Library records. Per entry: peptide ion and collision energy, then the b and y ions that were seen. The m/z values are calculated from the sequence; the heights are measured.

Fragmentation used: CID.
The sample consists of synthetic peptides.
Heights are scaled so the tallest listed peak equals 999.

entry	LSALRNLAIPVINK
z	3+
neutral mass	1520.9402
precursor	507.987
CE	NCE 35
#mass/charge	rel. int.	ion
201.123	20	b2
285.684	390	y5++
342.226	80	y6++
374.240	30	y3
384.740	40	b7++
385.245	20	b4
420.259	350	b8++
473.308	30	y4
476.801	440	b9++
541.346	20	b5
569.359	50	y10++
570.361	999	y5
574.861	10	b11++
625.901	50	y11++
655.389	20	b6
661.419	190	y12++
683.445	170	y6
704.935	60	y13++
754.482	70	y7
768.473	10	b7
839.510	290	b8
952.594	140	b9

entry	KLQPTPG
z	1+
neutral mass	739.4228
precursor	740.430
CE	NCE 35
#mass/charge	rel. int.	ion
242.186	70	b2
274.140	80	y3
370.245	839	b3
371.193	270	y4
467.298	10	b4
499.251	140	y5
568.345	999	b5
612.335	60	y6
665.398	80	b6

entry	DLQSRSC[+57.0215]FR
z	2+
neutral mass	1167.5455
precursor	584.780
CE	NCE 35
#mass/charge	rel. int.	ion
175.119	10	y1
229.118	10	b2
322.187	20	y2
406.695	10	y6++
470.725	20	y7++
482.218	20	y3
527.267	999	y8++
569.250	70	y4
600.310	20	b5
847.373	30	b7
994.441	40	b8

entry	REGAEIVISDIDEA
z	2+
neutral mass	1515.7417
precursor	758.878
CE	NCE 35
#mass/charge	rel. int.	ion
334.124	60	y3
447.209	40	y4
535.777	60	b10++
543.252	90	b5
562.235	50	y5
592.320	30	b11++
649.268	470	y6
656.336	290	b6
714.354	320	b13++
762.352	10	y7
861.420	140	y8
868.489	999	b8
955.521	170	b9
974.504	30	y9
1070.548	160	b10
1183.632	280	b11
1298.659	130	b12

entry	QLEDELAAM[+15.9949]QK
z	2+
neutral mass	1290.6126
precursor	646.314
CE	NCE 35
#mass/charge	rel. int.	ion
242.150	125	b2
275.171	94	y2
371.193	125	b3
403.707	31	y7++
422.207	656	y3
486.219	62	b4
493.244	999	y4
525.742	250	y9++
564.281	999	y5
582.284	94	y10++
615.262	281	b5
677.365	531	y6
728.346	125	b6
799.383	156	b7
806.408	250	y7
870.420	156	b8
921.435	281	y8
1017.456	62	b9
1050.477	312	y9
1145.514	94	b10
1163.561	62	y10

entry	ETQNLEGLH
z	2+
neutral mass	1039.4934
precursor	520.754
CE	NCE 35
#mass/charge	rel. int.	ion
156.077	190	y1
228.116	30	y4++
231.098	100	b2
269.161	80	y2
326.182	519	y3
341.680	40	y6++
359.156	50	b3
405.709	350	y7++
455.225	999	y4
456.233	300	y8++
473.199	100	b4
568.309	659	y5
586.283	230	b5
682.352	360	y6
715.326	80	b6
772.347	30	b7
810.410	320	y7
885.431	150	b8

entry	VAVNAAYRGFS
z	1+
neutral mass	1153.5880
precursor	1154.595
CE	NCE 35
#mass/charge	rel. int.	ion
384.224	20	b4
455.261	70	b5
466.241	50	y4
526.298	70	b6
629.304	80	y5
689.362	70	b7
700.341	90	y6
771.378	200	y7
845.463	999	b8
885.421	230	y8
902.484	170	b9
984.490	80	y9
1049.553	809	b10
1055.527	40	y10